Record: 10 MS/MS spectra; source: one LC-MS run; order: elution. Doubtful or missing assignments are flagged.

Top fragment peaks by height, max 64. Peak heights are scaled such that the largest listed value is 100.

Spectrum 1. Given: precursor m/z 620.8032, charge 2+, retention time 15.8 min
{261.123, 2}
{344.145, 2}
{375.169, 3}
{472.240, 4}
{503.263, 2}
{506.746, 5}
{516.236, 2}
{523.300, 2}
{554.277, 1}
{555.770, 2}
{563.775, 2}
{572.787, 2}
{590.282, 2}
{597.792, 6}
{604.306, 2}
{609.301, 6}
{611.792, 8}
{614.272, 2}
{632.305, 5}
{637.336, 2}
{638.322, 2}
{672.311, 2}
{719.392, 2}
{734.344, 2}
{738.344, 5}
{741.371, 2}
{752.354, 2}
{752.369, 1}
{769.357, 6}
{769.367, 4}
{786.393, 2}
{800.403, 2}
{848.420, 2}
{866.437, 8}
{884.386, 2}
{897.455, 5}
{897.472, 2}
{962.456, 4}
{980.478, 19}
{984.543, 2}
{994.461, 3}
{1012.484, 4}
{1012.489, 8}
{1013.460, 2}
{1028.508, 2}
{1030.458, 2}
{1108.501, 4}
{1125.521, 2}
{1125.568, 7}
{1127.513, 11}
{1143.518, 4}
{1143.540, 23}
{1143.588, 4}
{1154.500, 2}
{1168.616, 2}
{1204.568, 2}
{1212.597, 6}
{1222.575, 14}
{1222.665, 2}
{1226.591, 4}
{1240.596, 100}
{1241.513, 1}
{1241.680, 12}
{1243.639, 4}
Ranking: unassigned

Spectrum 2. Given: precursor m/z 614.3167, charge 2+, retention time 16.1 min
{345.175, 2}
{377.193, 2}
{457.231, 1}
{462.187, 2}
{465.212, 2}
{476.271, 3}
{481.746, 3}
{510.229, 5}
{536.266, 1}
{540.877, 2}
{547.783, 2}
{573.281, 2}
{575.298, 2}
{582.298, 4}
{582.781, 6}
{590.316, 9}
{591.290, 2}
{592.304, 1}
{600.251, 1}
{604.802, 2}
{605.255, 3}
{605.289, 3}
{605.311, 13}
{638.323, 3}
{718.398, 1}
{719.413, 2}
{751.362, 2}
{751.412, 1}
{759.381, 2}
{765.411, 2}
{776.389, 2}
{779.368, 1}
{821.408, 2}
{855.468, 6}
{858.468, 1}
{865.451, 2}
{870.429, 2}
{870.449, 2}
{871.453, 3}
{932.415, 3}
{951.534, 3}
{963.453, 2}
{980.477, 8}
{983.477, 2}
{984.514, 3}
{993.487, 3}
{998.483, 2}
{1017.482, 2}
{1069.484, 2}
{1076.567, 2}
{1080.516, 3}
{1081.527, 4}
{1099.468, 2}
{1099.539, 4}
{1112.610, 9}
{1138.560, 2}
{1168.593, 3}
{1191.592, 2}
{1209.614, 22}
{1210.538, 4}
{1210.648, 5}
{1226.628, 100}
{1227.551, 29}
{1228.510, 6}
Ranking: {"KDSLNATYSTK": "45%"}
Explained peaks:
- parent-H2O++, 605.31
- b9, 980.48
- y10, 1099.54
- b10, 1081.53
- y9, 984.51
- b9-NH3, 963.45

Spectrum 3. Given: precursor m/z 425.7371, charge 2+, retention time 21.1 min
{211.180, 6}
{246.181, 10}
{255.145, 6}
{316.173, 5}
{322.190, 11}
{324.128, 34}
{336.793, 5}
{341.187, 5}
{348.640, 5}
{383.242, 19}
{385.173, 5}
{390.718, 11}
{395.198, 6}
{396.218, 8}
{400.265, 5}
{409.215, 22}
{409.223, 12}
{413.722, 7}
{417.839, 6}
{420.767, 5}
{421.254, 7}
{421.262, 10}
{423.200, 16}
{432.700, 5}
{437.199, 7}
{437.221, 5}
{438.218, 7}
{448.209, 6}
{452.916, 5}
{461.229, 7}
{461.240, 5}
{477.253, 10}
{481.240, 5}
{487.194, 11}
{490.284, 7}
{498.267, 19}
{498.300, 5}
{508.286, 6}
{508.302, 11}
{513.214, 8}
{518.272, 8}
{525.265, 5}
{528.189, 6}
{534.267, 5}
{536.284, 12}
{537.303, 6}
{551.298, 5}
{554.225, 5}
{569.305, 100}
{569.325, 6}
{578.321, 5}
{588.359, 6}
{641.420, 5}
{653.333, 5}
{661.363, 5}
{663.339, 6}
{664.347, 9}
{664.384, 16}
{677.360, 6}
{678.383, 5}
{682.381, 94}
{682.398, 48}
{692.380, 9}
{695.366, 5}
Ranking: no peptide assigned

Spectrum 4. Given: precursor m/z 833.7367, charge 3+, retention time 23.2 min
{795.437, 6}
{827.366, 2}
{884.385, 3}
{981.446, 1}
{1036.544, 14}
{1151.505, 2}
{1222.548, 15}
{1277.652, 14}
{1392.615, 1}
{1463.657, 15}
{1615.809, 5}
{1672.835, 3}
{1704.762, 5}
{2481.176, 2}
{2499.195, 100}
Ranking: no reliable match

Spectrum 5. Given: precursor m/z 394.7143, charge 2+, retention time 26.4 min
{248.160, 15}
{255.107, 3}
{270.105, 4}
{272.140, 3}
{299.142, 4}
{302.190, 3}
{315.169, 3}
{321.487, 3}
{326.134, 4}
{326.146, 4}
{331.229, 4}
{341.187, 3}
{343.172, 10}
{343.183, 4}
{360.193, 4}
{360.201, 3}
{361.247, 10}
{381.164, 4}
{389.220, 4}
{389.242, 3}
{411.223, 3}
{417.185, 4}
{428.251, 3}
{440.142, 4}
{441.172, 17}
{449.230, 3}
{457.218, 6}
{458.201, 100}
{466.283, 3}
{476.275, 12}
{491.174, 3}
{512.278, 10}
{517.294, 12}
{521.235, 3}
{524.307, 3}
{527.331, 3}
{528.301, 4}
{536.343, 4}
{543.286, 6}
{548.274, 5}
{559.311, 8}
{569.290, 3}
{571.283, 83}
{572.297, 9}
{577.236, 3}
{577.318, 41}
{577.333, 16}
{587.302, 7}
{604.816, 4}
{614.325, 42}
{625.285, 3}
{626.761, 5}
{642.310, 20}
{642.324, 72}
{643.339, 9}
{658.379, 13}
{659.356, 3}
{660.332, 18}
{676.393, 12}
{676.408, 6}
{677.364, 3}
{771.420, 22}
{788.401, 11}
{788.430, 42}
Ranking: no reliable match

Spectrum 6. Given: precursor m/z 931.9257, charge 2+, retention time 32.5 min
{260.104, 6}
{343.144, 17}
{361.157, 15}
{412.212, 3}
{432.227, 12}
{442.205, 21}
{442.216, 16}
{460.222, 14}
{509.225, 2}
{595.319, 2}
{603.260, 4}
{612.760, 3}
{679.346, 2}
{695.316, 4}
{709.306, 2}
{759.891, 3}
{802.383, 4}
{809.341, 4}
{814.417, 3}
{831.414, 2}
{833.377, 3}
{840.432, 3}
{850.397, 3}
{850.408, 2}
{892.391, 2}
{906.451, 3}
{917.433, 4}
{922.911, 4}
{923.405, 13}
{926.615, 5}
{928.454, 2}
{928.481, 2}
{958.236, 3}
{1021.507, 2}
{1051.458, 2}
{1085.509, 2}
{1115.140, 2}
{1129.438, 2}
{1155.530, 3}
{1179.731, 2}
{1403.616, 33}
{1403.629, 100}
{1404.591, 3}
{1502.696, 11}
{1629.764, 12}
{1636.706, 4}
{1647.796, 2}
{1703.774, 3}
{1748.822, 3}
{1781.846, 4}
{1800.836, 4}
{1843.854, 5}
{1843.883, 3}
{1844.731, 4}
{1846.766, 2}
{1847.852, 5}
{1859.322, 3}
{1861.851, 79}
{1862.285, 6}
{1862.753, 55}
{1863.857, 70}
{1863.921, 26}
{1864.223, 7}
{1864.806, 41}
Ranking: no reliable match

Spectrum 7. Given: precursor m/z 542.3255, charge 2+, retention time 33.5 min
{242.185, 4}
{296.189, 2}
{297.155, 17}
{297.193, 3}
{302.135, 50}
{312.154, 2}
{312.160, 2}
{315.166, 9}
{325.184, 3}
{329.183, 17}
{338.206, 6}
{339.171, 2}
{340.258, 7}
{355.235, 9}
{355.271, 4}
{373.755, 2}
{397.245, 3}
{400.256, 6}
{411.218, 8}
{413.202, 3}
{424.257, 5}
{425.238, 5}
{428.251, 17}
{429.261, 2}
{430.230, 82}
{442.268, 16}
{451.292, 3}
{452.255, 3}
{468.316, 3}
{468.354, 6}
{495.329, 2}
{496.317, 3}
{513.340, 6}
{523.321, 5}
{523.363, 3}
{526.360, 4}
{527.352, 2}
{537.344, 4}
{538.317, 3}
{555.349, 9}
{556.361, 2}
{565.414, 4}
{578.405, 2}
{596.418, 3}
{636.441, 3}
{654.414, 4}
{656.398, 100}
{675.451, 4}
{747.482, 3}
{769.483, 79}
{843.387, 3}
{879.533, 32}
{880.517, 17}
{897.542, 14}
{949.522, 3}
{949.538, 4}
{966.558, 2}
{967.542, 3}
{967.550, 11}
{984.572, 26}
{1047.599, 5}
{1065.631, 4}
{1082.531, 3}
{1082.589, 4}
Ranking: unknown

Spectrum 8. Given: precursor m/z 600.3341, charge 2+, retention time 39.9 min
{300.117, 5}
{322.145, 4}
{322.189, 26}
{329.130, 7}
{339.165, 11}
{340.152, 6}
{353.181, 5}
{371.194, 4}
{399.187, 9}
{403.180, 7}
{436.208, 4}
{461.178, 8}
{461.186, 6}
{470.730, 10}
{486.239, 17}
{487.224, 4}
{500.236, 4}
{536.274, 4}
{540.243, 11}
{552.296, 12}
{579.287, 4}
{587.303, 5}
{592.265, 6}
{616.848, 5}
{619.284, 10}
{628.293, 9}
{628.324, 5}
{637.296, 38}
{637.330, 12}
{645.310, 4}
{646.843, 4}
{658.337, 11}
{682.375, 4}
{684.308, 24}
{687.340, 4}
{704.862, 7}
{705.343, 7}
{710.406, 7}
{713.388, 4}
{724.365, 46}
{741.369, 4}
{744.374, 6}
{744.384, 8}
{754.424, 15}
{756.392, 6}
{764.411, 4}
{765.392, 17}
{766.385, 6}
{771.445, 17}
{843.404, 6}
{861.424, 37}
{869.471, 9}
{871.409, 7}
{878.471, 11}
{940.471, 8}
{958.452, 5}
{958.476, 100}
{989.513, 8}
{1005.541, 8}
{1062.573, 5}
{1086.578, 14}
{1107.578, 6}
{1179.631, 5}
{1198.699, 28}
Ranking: no peptide assigned

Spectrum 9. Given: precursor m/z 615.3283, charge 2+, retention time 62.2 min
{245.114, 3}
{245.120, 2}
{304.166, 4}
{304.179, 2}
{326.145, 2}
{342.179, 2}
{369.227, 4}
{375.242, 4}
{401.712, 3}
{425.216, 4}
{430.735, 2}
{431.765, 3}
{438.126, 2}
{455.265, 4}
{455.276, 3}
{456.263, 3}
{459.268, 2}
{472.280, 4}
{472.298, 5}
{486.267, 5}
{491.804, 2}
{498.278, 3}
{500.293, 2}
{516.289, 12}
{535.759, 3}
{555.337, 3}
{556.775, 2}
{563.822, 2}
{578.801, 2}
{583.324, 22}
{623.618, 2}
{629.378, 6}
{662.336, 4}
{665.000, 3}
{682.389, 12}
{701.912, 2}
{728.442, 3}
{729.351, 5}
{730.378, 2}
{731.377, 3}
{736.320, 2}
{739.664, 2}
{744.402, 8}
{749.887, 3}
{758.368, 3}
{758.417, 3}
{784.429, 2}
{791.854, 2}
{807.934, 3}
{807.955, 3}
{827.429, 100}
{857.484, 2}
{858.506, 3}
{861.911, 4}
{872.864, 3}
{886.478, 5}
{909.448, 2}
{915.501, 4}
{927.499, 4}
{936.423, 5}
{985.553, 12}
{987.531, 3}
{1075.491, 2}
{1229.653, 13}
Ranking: unidentified

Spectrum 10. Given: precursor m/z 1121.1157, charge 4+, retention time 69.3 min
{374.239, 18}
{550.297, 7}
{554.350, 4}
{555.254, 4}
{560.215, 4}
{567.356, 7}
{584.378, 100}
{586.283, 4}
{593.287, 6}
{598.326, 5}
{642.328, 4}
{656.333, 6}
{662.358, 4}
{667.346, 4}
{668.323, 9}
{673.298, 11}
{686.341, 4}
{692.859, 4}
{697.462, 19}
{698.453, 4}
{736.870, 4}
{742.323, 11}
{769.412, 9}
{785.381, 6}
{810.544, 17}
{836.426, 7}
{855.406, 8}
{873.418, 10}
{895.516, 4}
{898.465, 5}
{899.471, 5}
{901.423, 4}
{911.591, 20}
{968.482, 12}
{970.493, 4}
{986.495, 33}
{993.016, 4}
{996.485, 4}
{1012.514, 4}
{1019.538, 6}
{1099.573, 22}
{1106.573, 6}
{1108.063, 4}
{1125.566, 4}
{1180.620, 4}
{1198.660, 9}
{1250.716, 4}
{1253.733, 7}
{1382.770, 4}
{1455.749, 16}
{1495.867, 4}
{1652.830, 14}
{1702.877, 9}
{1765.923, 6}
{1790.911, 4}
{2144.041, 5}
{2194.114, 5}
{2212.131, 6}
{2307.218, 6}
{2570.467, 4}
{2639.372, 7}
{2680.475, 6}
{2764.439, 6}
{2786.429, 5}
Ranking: no peptide assigned

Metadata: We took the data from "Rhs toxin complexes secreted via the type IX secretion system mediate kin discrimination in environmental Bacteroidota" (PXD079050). Sample origin: Chryseobacterium nematophagum. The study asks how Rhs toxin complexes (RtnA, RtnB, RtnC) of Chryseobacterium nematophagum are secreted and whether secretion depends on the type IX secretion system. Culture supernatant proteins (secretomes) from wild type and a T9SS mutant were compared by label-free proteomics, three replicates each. Experimental condition: material: culture supernatant (secreted proteins); time: overnight culture; extract: TCA precipitation. Peptides were generated by digestion with trypsin. Acquired on timsTOF HT.